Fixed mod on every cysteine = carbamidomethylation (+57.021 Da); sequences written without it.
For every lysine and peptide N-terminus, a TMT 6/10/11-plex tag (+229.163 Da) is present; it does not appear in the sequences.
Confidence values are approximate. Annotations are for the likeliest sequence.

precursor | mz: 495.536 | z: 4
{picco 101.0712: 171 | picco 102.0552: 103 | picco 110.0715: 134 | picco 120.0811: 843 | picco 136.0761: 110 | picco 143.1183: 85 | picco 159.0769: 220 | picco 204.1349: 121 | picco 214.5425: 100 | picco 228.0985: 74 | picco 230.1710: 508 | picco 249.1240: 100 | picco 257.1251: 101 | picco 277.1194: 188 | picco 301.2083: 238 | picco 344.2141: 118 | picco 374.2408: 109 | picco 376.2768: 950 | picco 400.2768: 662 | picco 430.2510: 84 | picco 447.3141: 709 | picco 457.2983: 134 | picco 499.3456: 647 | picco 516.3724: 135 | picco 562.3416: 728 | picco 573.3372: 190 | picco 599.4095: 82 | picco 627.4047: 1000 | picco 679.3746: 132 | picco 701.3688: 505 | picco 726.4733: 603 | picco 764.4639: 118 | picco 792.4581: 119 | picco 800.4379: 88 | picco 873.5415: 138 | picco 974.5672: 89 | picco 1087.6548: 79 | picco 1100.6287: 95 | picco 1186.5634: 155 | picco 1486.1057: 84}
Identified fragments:
* 376.2768 = y(1) +K
* 447.3141 = y(2) +A
* 562.3416 = y(3) +D
* 301.2083 = b(1) +A
* 400.2768 = b(2) +V
* 499.3456 = b(3) +V
* 627.4047 = b(4) +Q
* 726.4733 = b(5) +V
* 873.5415 = b(6) +F
* 599.4095 = a(4)
* 159.0769 = int GT
* 249.1240 = int FE-CO
* 277.1194 = int FE
* 101.0712 = Q immonium
* 102.0552 = E immonium
* 120.0811 = F immonium
* 230.1710 = intact tag
Candidate sequences:
* AVVQVFEGTSGIDAK	secure, 99%
Theoretical neutral mass: 1978.1141 Da; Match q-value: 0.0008; Protein's organism: Homo sapiens; Order taken from the database: E7-I12

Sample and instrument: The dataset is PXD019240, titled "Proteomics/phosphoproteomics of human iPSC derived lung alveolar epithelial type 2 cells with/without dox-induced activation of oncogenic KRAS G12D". The sample comes from Homo sapiens. Sample conditions: strain: iPSC line with NKX2-1 GFP and SFTPC tdTomato reporters; material: iPSC-derived alveolar epithelial type 2 cells; genotype: doxycycline-inducible KRAS G12D in AAVS1; extract: whole proteome; tmt mix: doxycycline vs vehicle. Proteolytic enzyme: trypsin. Instrument | Q Exactive HF-X. Multiply charged fragments may be listed at their singly charged m/z, since the data were charge-deconvoluted.